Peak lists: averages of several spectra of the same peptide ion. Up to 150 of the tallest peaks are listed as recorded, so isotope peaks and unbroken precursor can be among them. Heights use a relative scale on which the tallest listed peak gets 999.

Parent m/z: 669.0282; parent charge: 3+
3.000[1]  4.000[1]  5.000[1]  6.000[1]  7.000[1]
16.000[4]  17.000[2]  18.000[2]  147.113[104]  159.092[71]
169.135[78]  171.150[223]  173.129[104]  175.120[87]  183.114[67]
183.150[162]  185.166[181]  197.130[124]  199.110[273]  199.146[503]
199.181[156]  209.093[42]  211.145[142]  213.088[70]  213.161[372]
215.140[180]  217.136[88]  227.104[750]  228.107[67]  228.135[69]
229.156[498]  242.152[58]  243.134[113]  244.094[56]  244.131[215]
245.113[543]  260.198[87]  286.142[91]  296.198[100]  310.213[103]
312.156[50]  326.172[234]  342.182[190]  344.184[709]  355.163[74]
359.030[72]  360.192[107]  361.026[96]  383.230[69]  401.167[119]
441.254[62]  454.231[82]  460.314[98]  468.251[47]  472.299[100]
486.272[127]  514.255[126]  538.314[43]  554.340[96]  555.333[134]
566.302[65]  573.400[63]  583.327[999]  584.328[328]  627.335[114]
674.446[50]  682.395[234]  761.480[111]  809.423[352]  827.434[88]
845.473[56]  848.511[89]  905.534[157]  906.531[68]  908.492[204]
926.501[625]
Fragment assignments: y1 (147.113) | y2 (260.198) | b3 (286.142) | b4 (401.167) | y4 (460.314) | b5 (514.255) | y5 (573.400) | b6 (627.335) | y6 (674.446) | y7 (761.480) | y8 (848.511) | y9 (905.534) | y9 M+1 (906.531)
Candidate: N[+0.9840]GLDLILSGDTGSSTISLLK (near certain)
Modifications: deamidation on N1; Formula: C86H149N21O33; Calculated mass: 2004.0627 Da; Matched intensity: 11%; Backbone bonds with an ion: 12 of 19; Protein: RNA polymerase-associated protein RapA (rapA, P60240); Organism: Escherichia coli

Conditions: Source species: Escherichia coli. The fragments were produced by HCD.